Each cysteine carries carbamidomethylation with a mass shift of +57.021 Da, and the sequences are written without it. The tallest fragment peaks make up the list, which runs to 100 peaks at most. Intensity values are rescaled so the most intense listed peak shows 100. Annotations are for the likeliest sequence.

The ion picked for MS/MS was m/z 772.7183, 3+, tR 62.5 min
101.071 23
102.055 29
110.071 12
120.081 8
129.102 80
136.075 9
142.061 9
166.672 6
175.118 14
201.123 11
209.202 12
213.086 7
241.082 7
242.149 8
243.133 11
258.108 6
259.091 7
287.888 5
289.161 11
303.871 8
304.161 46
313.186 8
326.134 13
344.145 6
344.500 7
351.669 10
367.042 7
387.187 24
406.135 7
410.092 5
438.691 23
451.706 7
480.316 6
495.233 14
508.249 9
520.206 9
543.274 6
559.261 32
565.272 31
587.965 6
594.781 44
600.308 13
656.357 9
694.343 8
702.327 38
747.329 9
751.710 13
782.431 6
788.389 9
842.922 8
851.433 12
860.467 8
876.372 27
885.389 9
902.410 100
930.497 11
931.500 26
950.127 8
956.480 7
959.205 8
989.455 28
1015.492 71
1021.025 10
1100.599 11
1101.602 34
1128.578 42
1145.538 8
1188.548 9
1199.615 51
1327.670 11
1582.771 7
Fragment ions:
y1 +R	175.118
y2 +N	289.161
y4 +FE	565.272
y5 +H	702.327
y5 2+	351.669
y6 2+ +A	387.187
y7 +E	902.410
y7 2+	451.706
y8 +I	1015.492
y8 2+	508.249
y9 +L	1128.578
y10 +A	1199.615
y10 2+	600.308
y11 +Q	1327.670
y16 2+	956.480
b4	520.206
b6 +LN	747.329
b7 +E	876.372
b7 2+	438.691
b8 +L	989.455
b8 2+	495.233
b9 2+ +Q	559.261
b10 +A	1188.548
b10 2+	594.781
y7-NH3	885.389
b2-CH4SO	213.086
LQ internal	242.149
EL internal	243.133
LQA internal	313.186
Imm-Q	101.071
Imm-E	102.055
Imm-H	110.071
Imm-F	120.081
Likeliest peptide: M[Oxidation]EKDLNELQALIEAHFENR
Est. probability: 90%
Modified residues: oxidation on M1 | Theoretical neutral mass: 2315.1216 Da | Bonds covered: 14 of 18 | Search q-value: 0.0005 | Taxon: Homo sapiens | Precursor neutral mass: 2315.133 Da

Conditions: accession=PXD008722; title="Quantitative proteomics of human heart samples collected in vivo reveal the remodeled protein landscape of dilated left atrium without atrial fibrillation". Organism: Homo sapiens. Proteins were digested with trypsin. The peptide ions were fragmented by HCD; the mass spectrometer was Q Exactive.